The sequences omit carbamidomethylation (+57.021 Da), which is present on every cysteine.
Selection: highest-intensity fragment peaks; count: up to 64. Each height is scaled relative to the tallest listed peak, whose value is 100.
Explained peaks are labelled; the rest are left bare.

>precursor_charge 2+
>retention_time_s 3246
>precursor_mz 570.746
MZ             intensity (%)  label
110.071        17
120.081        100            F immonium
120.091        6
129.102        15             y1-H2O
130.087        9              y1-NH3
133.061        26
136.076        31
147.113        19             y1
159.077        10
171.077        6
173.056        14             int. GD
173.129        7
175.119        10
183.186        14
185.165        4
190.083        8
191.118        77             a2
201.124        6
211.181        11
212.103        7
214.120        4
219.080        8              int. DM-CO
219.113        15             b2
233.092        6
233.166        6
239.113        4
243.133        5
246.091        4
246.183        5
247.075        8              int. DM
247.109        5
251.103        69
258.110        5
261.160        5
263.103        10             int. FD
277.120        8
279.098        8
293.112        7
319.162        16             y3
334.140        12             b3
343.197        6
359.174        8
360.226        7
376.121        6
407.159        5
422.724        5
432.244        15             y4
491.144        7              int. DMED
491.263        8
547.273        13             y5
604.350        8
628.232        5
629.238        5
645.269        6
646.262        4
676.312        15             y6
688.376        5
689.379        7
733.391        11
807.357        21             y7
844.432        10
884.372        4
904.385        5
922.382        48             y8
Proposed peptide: AFDMEDLGDK
Confidence in the match: very high, 99%
Molecular formula: C48H73N11O19S
Share of listed intensity explained: 51%
Backbone bonds with an ion: 7 of 9
Protein: CDGSH iron-sulfur domain-containing protein 1 (CISD1, Q9NZ45)
Residues: 59-68
Species: Homo sapiens
Precursor neutral mass: 1139.477 Da
Cleavage: one end was not made by the enzyme
Residues the ladder does not order: A1-F2, G8-D9

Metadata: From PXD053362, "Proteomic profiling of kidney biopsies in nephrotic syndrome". Taxon: Homo sapiens. Sample details: material: laser-microdissected kidney biopsy tissue (FFPE); clinical group: idiopathic nephrotic syndrome. For digestion, trypsin was used. The peptide ions were fragmented by HCD; the mass spectrometer was Orbitrap Exploris 480.